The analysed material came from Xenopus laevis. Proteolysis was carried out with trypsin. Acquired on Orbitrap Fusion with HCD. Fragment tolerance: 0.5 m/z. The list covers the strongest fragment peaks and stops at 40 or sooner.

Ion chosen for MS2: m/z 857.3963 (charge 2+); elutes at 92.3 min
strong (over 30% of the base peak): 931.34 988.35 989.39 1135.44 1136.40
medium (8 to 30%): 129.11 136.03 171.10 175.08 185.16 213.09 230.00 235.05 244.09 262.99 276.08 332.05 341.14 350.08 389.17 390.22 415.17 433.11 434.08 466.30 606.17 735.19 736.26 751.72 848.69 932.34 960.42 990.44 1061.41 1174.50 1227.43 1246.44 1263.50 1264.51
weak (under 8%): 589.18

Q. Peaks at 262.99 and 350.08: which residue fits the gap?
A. Gap: 87.09 | Match: serine (S) | Residue mass: 87.03

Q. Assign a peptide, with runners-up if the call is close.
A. DFSTQFGPVECLNTR
Confidence: 99%

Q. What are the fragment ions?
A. 175.08 -> y1 | 235.05 -> a2 | 262.99 -> b2 | 276.08 -> y2 | 332.05 -> b3-H2O | 350.08 -> b3 | 433.11 -> b4-H2O | 466.30 -> y8^2 | 589.18 -> y5-NH3 | 606.17 -> y5 | 735.19 -> y6 | 736.26 -> y6 isotope | 931.34 -> y8 | 932.34 -> y8 isotope | 988.35 -> y9 | 989.39 -> y9 isotope | 1135.44 -> y10 | 1136.40 -> y10 isotope | 1246.44 -> y11-NH3 | 1263.50 -> y11